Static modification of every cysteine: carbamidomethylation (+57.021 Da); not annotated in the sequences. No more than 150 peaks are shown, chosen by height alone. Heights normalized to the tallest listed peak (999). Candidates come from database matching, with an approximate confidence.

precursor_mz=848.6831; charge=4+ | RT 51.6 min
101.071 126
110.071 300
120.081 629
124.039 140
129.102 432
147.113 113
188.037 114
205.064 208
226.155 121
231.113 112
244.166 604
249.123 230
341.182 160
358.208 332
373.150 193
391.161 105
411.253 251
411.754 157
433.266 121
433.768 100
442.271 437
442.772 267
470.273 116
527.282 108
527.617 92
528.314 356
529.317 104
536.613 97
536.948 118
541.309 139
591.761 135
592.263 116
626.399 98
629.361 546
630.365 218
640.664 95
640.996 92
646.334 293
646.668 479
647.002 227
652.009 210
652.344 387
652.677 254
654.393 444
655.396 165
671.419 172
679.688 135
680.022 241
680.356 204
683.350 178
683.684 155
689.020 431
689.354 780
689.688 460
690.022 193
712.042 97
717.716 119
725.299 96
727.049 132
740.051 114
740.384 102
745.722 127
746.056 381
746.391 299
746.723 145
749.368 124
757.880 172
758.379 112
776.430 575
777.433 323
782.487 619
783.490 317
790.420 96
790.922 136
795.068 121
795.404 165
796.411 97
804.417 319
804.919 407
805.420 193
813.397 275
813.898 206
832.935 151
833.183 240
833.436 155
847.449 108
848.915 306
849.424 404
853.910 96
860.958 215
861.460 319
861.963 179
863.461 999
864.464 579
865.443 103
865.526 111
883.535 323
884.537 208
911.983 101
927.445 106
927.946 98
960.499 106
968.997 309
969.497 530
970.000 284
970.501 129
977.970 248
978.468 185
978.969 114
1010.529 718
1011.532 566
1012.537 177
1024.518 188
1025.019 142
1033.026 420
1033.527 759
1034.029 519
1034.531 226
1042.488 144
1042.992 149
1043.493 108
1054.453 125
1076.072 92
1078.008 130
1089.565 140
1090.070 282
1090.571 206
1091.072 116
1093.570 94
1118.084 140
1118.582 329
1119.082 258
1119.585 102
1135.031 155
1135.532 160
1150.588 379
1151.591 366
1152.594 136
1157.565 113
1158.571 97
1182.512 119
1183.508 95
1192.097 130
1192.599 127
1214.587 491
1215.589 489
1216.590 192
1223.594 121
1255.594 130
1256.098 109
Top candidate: ARLEALKTPGTW[Dioxidation]NHITDQIGM[Oxidation]FSFTGLNPK
Certainty: 0.80
Observed mass: 3390.703 Da
Annotation:
y8: 863.461
b18+++ M+1: 689.354
b18++ M+1: 1033.527
y9: 1010.529
imm(F): 120.081
b7: 782.487
y2: 244.166
y8 M+1: 864.464
y7: 776.430
y9 M+1: 1011.532
y6: 629.361
b17++ M+1: 969.497
b18++ M+2: 1034.029
y11: 1214.587
y11 M+1: 1215.589
b17+++ M+1: 646.668
b18+++ M+2: 689.688
b6: 654.393
b8++: 442.271
y1-H2O: 129.102
b18+++: 689.020
b18++: 1033.026
b14++ M+1: 804.919
y11-CH4SO: 1150.588
y11-CH4SO M+1: 1151.591
y5: 528.314
y3: 358.208
b20++ M+1: 1118.582
b8: 883.535
y7 M+1: 777.433
b14++: 804.417
b15++ M+1: 861.460
b7 M+1: 783.490
b17++: 968.997
imm(H): 110.071
b17+++: 646.334
b17++ M+2: 970.000
b19++ M+1: 1090.070
b8++ M+1: 442.772
b20++ M+2: 1119.082
int(FT): 249.123
b17+++ M+2: 647.002
b18++ M+3: 1034.531
y6 M+1: 630.365
b15++: 860.958
int(GM[Oxidation]): 205.064
b8 M+1: 884.537
b19++ M+2: 1090.571
b14++ M+2: 805.420
b18+++ M+3: 690.022
y11 M+2: 1216.590
b18-NH3++: 1024.518
b15++ M+2: 861.963
y9 M+2: 1012.537
b6 M+1: 655.396
y3-NH3: 341.182
b18-NH3++ M+1: 1025.019
b19++: 1089.565
b20++: 1118.084
b5: 541.309
y11-CH4SO M+2: 1152.594
b17++ M+3: 970.501
b20+++: 745.722
imm(Q): 101.071
b8-H2O++: 433.266
y2-H2O: 226.155
b14+++ M+1: 536.948
b4: 470.273
b19++ M+3: 1091.072
y10: 1157.565
y1: 147.113
int(FT-H2O): 231.113
b8-H2O: 865.526
y5 M+1: 529.317
b20++ M+3: 1119.585
b8-H2O++ M+1: 433.768
a6: 626.399
b14+++: 536.613
y10 M+1: 1158.571
int(PGTW[Dioxidation]NH): 725.299
y10-CH4SO: 1093.570

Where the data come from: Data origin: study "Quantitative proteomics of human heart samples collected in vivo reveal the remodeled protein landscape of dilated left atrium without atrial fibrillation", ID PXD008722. The sample material stems from Homo sapiens. Experimental condition: material: right atrium biopsy; clinical group: mitral valve regurgitation; fraction: 6. The proteins had been digested by trypsin. Fragmentation: HCD; instrument: Q Exactive.